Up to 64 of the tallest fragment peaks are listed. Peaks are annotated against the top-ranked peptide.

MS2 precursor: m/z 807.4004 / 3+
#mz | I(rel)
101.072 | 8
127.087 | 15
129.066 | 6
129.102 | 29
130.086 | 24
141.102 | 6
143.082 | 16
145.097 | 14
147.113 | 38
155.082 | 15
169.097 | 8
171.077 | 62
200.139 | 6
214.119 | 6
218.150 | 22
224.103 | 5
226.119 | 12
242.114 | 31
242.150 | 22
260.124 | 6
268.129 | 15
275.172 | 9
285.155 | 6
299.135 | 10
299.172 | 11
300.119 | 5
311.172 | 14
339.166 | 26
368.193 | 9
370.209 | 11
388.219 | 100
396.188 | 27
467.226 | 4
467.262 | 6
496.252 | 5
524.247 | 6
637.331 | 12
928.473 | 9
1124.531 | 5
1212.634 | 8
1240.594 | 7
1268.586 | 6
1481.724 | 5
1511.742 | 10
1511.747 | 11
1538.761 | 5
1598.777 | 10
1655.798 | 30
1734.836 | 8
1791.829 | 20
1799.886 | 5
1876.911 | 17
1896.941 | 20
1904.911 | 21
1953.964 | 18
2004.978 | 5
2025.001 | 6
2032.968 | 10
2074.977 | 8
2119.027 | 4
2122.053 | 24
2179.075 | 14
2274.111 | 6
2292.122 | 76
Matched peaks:
mz,ion
388.219,y4
2292.122,y25
171.077,int. P[+15.9949]G
147.113,y1
242.114,b3
1655.798,y18
129.102,y1-H2O
396.188,b5
339.166,int. AP[+15.9949]GP
130.086,y1-NH3
2122.053,y23
242.150,int. P[+15.9949]K
218.150,y2
1791.829,b20
1896.941,y20
1953.964,y21
143.082,int. P[+15.9949]G-CO
127.087,int. GP-CO
268.129,int. P[+15.9949]GP
155.082,int. GP
2179.075,y24
226.119,int. GPA
1511.747,y16
299.172,int. GP[+15.9949]K
370.209,y4-H2O
1598.777,y17
2032.968,b23
299.135,b4
275.172,y3
928.473,y10
368.193,a5
101.072,a2
1212.634,y13
169.097,int. PA
200.139,y2-H2O
467.262,int. PAGP[+15.9949]K
129.066,b2
524.247,b7
2025.001,y22
141.102,int. PA-CO
214.119,a3
300.119,int. P[+15.9949]GE
2004.978,a23
496.252,a7
224.103,b3-H2O
467.226,b6
Suggested sequence: GAP[+15.9949]GPAGP[+15.9949]KGSP[+15.9949]GEAGRP[+15.9949]GEAGLP[+15.9949]GAK
Probability: 0.75

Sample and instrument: This one is from Equus caballus. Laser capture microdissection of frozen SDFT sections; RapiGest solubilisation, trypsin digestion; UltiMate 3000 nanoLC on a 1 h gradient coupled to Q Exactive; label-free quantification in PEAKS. Sample details: material: superficial digital flexor tendon fascicles. Enzyme used for proteolysis: trypsin. Mass spectrometer: Q Exactive.